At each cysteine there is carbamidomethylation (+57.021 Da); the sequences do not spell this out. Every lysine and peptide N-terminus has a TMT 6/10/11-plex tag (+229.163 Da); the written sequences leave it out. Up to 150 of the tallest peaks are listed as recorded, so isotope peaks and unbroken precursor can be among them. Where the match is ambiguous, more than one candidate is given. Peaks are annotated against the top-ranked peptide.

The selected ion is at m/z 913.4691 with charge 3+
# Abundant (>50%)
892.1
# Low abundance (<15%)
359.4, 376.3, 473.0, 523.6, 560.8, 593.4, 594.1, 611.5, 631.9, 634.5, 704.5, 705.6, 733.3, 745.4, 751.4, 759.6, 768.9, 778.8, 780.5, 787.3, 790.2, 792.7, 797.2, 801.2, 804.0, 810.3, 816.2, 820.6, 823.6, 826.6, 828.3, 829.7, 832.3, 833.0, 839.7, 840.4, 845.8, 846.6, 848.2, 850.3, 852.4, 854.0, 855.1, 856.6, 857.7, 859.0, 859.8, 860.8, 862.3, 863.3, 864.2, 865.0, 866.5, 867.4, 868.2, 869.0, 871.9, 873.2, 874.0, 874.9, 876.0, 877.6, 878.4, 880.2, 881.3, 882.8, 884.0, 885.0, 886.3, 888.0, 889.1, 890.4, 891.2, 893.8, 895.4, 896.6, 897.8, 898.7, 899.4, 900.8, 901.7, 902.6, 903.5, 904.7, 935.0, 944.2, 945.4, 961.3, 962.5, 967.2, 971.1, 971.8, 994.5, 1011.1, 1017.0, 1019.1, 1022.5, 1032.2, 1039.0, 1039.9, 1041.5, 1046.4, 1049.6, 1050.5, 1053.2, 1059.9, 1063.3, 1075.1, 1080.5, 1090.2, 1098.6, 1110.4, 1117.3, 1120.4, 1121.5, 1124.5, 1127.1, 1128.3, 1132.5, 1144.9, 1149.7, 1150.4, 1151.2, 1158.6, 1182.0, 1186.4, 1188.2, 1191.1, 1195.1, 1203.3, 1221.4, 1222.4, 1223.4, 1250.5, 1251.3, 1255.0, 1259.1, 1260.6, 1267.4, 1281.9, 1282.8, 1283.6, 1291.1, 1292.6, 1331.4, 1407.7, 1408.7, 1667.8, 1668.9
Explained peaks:
376.3  y1
897.8  y11++
1221.4  y7
1120.4  y6
1121.5  y6 isotope
1222.4  y7 isotope
Putative peptide: EM(+15.99)QYFMQQWTGTNKDK
Match confidence: 90%
PTMs: oxidation on M2; Molecular formula: C113[13C]12H191N26[15N]3O35S2; Calculated mass: 2737.3812 Da; Precursor error: +1.5 ppm; Intensity explained: 4%; Bonds covered: 4 of 15; Measured neutral mass: 2737.385 Da

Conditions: The origin of the sample is Homo sapiens. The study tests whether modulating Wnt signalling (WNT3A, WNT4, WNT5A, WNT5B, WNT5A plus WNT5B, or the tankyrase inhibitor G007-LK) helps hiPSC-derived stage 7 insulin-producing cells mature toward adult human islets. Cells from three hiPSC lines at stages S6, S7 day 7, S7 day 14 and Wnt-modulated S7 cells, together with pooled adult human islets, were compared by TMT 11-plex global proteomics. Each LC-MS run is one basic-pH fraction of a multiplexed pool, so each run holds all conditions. The enzyme used for digestion was trypsin. Spectra were acquired by CID fragmentation; the instrument was Orbitrap Fusion. MS2 resolution: low (0.5 m/z tolerance).